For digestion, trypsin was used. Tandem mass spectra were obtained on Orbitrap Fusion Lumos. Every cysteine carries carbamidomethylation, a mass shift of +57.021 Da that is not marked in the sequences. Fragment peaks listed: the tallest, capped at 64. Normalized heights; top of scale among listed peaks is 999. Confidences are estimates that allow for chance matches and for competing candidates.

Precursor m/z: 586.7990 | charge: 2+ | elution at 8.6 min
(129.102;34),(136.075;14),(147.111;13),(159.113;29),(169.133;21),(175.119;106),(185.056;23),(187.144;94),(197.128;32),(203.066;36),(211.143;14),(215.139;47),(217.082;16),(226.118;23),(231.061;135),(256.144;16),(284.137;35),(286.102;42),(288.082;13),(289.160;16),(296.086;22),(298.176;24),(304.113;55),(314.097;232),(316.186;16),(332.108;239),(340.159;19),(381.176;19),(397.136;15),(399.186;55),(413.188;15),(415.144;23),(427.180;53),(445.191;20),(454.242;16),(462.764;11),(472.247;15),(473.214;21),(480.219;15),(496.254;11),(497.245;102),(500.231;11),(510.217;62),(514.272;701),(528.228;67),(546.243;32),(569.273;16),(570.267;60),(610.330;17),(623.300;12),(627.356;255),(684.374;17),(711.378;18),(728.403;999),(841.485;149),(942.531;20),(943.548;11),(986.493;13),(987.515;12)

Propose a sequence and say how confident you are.
DDTITLPQNR - 0.99

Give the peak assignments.
mz,ion
175.119,y1 +R
289.160,y2 +N
514.272,y4 +PQ
627.356,y5 +L
728.403,y6 +T
841.485,y7 +I
942.531,y8 +T
231.061,b2 +DD
332.108,b3 +T
445.191,b4 +I
546.243,b5 +T
497.245,y4-NH3
610.330,y5-NH3
711.378,y6-NH3
462.764,y8-H2O 2+
314.097,b3-H2O
427.180,b4-H2O
528.228,b5-H2O
203.066,a2
304.113,a3
187.144,internal TI-CO
197.128,internal TI-H2O
211.143,internal LP
215.139,internal TI
217.082,internal DT
226.118,internal PQ
298.176,internal TIT-H2O
316.186,internal TIT
340.159,internal PQN

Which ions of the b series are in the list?
b2, b3, b4 and b5.

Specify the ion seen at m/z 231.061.
mz=231.061; ion=b2; description=the first 2 residues (DD), charge 1+

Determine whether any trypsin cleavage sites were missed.
None were missed.